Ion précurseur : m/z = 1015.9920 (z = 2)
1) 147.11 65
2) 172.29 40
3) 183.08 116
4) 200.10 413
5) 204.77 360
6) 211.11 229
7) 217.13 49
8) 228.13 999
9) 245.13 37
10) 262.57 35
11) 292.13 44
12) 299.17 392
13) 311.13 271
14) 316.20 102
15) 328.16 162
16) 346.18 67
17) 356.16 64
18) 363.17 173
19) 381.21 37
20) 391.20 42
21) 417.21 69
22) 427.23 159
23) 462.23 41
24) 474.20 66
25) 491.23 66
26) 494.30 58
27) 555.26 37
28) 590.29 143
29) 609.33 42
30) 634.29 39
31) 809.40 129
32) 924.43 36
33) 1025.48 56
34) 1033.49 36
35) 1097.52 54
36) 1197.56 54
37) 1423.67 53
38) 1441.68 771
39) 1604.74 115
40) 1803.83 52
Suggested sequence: VQAQYPFTATDAEDLSFK [99%]
PTMs: none | Error: +3.0 ppm | Explained intensity: 77% | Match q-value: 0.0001 | Neutral mass: 2029.969 Da | Order taken from the database: V1-Q2, P6-F7, T8-A9, A12-E13, S16-F17
Peak labels:
1) 147.11 65 <y1>
2) 172.29 40 <unknown>
3) 183.08 116 <unknown>
4) 200.10 413 <int(QA)>
5) 204.77 360 <unknown>
6) 211.11 229 <b2-17>
7) 217.13 49 <int(PF-28)>
8) 228.13 999 <b2>
9) 245.13 37 <int(PF)>
10) 262.57 35 <unknown>
11) 292.13 44 <int(QY)>
12) 299.17 392 <b3>
13) 311.13 271 <unknown>
14) 316.20 102 <unknown>
15) 328.16 162 <int(QAQ)>
16) 346.18 67 <int(PFT)>
17) 356.16 64 <unknown>
18) 363.17 173 <int(AQY)>
19) 381.21 37 <y3>
20) 391.20 42 <unknown>
21) 417.21 69 <int(PFTA)>
22) 427.23 159 <b4>
23) 462.23 41 <unknown>
24) 474.20 66 <unknown>
25) 491.23 66 <int(QAQY)>
26) 494.30 58 <y4>
27) 555.26 37 <unknown>
28) 590.29 143 <b5>
29) 609.33 42 <y5>
30) 634.29 39 <unknown>
31) 809.40 129 <y7>
32) 924.43 36 <y8>
33) 1025.48 56 <y9>
34) 1033.49 36 <unknown>
35) 1097.52 54 <unknown>
36) 1197.56 54 <y11>
37) 1423.67 53 <y13-18>
38) 1441.68 771 <y13>
39) 1604.74 115 <y14>
40) 1803.83 52 <y16>

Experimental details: Cleaved with trypsin. Mass spectrometer used: Q Exactive.